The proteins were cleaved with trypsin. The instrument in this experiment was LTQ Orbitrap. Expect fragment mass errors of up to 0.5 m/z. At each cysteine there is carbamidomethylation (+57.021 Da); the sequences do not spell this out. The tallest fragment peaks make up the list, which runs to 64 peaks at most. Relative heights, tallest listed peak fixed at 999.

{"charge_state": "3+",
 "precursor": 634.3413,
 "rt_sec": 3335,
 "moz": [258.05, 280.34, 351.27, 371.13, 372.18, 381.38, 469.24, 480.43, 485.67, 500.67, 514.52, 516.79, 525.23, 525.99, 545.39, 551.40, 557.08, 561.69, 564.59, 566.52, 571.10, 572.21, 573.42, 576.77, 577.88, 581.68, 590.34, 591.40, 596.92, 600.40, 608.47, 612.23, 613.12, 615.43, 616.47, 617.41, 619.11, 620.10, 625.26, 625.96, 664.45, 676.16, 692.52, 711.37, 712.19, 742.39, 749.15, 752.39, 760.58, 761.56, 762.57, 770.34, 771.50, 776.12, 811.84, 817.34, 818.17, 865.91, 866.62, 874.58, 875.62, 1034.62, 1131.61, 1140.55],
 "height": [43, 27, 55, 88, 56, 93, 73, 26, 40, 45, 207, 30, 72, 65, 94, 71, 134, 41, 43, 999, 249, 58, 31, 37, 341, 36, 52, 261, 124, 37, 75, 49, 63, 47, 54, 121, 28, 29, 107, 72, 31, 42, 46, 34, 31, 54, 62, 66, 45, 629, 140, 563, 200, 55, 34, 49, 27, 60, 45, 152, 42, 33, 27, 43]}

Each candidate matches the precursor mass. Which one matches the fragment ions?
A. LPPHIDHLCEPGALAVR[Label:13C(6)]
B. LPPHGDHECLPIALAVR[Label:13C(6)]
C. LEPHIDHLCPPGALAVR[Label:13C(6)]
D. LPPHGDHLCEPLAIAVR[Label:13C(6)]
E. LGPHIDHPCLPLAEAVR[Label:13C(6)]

Answer: E
Matched ions (b and y): 5 for A, 5 for B, 5 for C, 8 for D and 24 for E.

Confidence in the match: high, 99%
Labelled peaks: {"280.34": "y2", "351.27": "y3", "480.43": "y4", "551.40": "y5", "664.45": "y6", "761.56": "y7", "874.58": "y8", "1034.62": "y9", "1131.61": "y10", "566.52": "y10++", "692.52": "y12++", "749.15": "y13++", "545.39": "y14+++", "577.88": "y15+++", "596.92": "y16+++", "770.34": "b7", "514.52": "b9++", "1140.55": "b10", "571.10": "b10++", "711.37": "b13++", "776.12": "b14++", "615.43": "b6-H2O", "752.39": "b7-H2O", "762.57": "y7 13C", "771.50": "b7 13C", "875.62": "y8 13C"}